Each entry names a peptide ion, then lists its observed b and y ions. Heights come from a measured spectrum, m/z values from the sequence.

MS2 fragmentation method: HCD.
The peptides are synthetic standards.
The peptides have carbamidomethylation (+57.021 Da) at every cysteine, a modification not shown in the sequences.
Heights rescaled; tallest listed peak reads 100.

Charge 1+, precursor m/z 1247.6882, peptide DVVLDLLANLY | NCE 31
215.103 32 b2+
314.171 72 b3+
427.255 34 b4+
542.282 100 b5+
655.366 78 b6+
768.450 24 b7+
839.487 16 b8+
1066.614 15 b10+

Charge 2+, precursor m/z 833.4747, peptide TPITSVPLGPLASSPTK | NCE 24
147.113 1 y1+
199.108 3 b2+
312.192 10 b3+
345.213 2 y3+
413.239 10 b4+
432.245 2 y4+
500.271 7 b5+
519.277 2 y5+
534.308 2 y11++
583.843 1 y12++
590.314 1 y6+
599.340 31 b6+
677.882 1 y14++
734.424 2 y15++
782.951 3 y16++
800.451 3 y8+
809.477 2 b8+
857.473 6 y9+
866.498 1 b9+
970.557 2 y10+
1067.609 100 y11+
1076.635 1 b11+
1147.672 1 b12+
1166.678 7 y12+
1253.710 9 y13+
1321.736 1 b14+
1354.758 8 y14+
1467.842 1 y15+

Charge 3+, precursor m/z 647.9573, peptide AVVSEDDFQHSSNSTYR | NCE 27
171.113 36 b2+
175.119 2 y1+
270.181 7 b3+
338.182 1 y2+
357.213 2 b4+
439.230 1 y3+
476.218 3 y8++
486.256 1 b5+
526.262 1 y4+
540.247 1 y9++
613.781 5 y10++
640.305 2 y5+
671.295 9 y11++
727.337 4 y6+
728.808 15 y12++
793.329 21 y13++
814.369 11 y7+
836.845 100 y14++
886.380 90 y15++
935.914 1 y16++
951.428 10 y8+
1079.486 3 y9+
1226.555 1 y10+
1341.582 1 y11+
1456.609 1 y12+

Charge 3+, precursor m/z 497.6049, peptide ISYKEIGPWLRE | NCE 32
148.060 2 y1+
201.123 14 b2+
304.162 11 y2+
350.692 33 y5++
379.203 11 y6++
417.246 35 y3+
435.745 1 y7++
492.282 3 b4+
564.314 40 y9++
594.327 3 b10++
603.325 67 y4+
621.324 21 b5+
645.846 13 y10++
689.362 36 y11++
700.378 52 y5+
734.408 2 b6+
757.399 100 y6+
791.430 12 b7+
870.483 56 y7+
999.526 62 y8+
1074.562 1 b9+
1127.621 9 y9+

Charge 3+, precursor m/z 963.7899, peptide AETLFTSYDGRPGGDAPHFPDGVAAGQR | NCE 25
175.119 6 y1+
201.087 16 b2+
302.135 32 b3+
415.219 14 b4+
435.725 3 y9++
502.273 4 y5+
509.259 6 y10++
562.287 5 b5+
577.789 10 y11++
601.342 1 y6+
626.315 15 y12++
658.363 35 y7+
661.834 22 y13++
663.335 4 b6+
719.347 2 y14++
773.390 5 y8+
776.369 1 y16++
819.873 1 b16++
824.895 10 y17++
870.443 100 y9+
931.456 40 y19++
936.929 29 b18++
988.970 11 y20++
1010.463 24 b19++
1017.511 22 y10+
1028.457 3 b9+
1070.501 15 y21++
1114.017 25 y22++
1116.503 6 b21++
1154.570 6 y11+
1164.541 48 y23++
1230.067 4 b24++
1238.075 38 y24++
1241.580 8 b11+
1251.623 4 y12+
1294.617 7 y25++
1322.660 7 y13+
1345.141 7 y26++
1567.702 11 b15+
1638.740 6 b16+

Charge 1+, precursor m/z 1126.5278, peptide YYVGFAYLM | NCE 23
263.142 4 y2+
327.134 5 b2+
426.202 9 b3+
426.206 9 y3+
483.224 6 b4+
497.243 6 y4+
630.292 25 b5+
644.311 7 y5+
701.329 100 b6+
701.333 100 y6+
800.401 26 y7+
864.393 93 b7+
963.464 2 y8+
977.477 93 b8+

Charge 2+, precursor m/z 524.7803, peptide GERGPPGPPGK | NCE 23
147.113 7 y1+
301.187 46 y3+
343.172 32 b3+
374.690 40 b8++
398.240 59 y4+
400.194 9 b4+
423.217 61 b9++
431.748 58 y9++
451.728 12 b10++
455.261 7 y5+
497.247 19 b5+
552.314 9 y6+
594.299 12 b6+
649.367 13 y7+
651.321 100 b7+
706.388 21 y8+
748.374 45 b8+
902.448 24 b10+

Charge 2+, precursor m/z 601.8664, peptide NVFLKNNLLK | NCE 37
147.113 48 y1+
214.119 100 b2+
260.197 30 y2+
358.708 1 b6++
361.187 53 b3+
365.235 8 y6++
373.281 5 y3+
415.730 2 b7++
421.777 10 y7++
474.271 5 b4+
487.324 14 y4+
495.311 31 y8++
544.845 6 y9++
601.367 44 y5+
602.366 13 b5+
716.409 6 b6+
729.462 60 y6+
830.452 16 b7+
842.546 40 y7+
943.536 5 b8+
989.614 54 y8+
1088.683 1 y9+

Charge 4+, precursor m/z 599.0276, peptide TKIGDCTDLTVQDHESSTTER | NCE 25
175.119 3 y1+
230.150 18 b2+
338.160 3 b6++
343.234 4 b3+
388.684 3 b7++
400.255 2 b4+
405.209 2 y3+
430.197 3 y11+++
446.197 20 b8++
463.880 5 y12+++
473.715 3 y8++
501.574 4 y13+++
502.740 3 b9++
506.257 3 y4+
515.282 4 b5+
531.228 5 y9++
553.263 6 b10++
573.599 1 y15+++
593.289 16 y5+
595.258 29 y10++
626.943 2 y16+++
644.792 54 y11++
675.313 4 b6+
680.321 5 y6+
695.316 100 y12++
721.987 10 y19+++
751.858 34 y13++
764.685 2 y20+++
776.361 6 b7+
809.364 35 y7+
809.371 35 y14++
859.895 9 y15++
891.388 22 b8+
946.422 2 y8+
1004.472 4 b9+
1061.449 4 y9+